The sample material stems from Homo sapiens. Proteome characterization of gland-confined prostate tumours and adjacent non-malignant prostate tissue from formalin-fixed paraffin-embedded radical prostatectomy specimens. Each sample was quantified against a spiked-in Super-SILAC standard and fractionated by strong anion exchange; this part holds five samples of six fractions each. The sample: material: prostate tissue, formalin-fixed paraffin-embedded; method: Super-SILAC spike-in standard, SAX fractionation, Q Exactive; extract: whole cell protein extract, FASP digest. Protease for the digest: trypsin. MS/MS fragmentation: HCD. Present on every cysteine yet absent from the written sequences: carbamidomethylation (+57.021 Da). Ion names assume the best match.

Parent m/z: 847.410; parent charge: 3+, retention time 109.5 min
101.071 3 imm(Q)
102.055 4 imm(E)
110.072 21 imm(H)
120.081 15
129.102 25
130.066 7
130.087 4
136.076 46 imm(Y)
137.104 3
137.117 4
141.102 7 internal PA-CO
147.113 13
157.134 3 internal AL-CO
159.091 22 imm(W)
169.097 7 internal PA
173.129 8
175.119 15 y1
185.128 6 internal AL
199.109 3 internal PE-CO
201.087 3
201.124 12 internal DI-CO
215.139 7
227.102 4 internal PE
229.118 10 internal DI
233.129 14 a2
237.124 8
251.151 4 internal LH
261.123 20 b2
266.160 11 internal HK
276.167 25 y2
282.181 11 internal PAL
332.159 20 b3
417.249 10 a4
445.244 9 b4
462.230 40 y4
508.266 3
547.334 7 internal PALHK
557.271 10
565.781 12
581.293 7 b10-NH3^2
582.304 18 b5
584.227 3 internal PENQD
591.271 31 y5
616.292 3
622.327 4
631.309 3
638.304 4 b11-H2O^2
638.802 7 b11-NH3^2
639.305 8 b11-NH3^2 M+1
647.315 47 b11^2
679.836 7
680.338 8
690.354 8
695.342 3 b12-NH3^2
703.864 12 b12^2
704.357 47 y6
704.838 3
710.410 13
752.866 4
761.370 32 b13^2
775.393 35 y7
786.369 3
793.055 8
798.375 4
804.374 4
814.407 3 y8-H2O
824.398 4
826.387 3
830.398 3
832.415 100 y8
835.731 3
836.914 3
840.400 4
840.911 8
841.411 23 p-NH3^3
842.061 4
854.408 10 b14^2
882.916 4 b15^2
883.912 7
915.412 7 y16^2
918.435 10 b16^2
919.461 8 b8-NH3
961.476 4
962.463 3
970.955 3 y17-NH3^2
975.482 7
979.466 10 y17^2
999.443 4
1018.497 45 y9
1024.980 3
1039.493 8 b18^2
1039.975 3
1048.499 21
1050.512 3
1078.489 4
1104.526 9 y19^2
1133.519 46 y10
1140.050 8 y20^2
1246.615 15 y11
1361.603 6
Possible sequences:
* YPALHKPENQDIDWGALEGETR with an M+1 precursor	highly likely
PTMs: none
Elemental formula: C112H167N31O37
Calculated mass: 2538.2139 Da
Explained intensity: 75%
Organism: Homo sapiens
Precursor neutral mass: 2539.208 Da (M+1 peak)